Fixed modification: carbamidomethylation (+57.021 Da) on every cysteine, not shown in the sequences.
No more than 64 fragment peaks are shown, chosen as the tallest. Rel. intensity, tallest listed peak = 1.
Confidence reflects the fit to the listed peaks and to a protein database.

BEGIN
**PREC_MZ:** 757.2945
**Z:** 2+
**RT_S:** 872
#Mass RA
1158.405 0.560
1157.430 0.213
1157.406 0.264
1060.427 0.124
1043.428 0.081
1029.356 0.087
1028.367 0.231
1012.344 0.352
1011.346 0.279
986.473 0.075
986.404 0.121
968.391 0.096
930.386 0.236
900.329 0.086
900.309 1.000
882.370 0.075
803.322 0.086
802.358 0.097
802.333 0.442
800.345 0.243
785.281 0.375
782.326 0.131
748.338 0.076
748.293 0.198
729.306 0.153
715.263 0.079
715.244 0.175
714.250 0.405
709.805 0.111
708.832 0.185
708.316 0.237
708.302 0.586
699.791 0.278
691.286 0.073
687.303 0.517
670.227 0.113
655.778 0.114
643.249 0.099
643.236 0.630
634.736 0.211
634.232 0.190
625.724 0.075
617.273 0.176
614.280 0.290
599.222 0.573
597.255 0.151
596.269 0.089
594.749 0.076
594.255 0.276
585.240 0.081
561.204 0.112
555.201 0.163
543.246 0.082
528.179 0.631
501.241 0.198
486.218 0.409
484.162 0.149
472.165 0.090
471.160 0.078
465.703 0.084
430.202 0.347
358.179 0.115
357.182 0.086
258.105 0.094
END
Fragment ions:
ion	m/z
y3 +S(ph)ER	471.160
y4 +G	528.179
y5 +A	599.222
y6 +D	714.250
y7 +A	785.281
y8 +D	900.309
y9 +Q	1028.367
y10 +E	1157.406
y11^2+ +Q	643.236
y12^2+ +L	699.791
b3 +DLQ	357.182
b4 +E	486.218
b5 +Q	614.280
b6 +D	729.306
b7 +A	800.345
b9 +DA	986.404
b10 +G	1043.428
y4-H3PO4	430.202
y5-H3PO4	501.241
y7-H3PO4	687.303
y8-H3PO4	802.333
y9-H3PO4	930.386
y9-NH3	1011.346
y9-H3PO4^2+	465.703
y11-H3PO4^2+	594.255
y11-H2O^2+	634.232
b5-H2O	596.269
b5-NH3	597.255
b7-H2O	782.326
b9-H2O	968.391
p-H3PO4^2+	708.302
p-H2O^2+	748.293
y11-H2O^2+ iso1	634.736
y9-NH3 iso1	1012.344
Interpretation: DLQEQDADAGS(ph)ER
Conf.: 99%
Competing matches: nothing close
Molecular formula: C55H89N18O30P | Theoretical neutral mass: 1512.5730 Da | Precursor error: +1.0 ppm | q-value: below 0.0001 | Precursor neutral mass: 1512.574 Da | Order not fixed by the main ion series: S11-R13

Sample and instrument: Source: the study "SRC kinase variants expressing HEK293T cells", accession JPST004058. The sample was prepared from Homo sapiens. Sample conditions: strain: HEK293T; material: cell lysate; extract: TiO2 phosphopeptide enrichment. Protease: trypsin.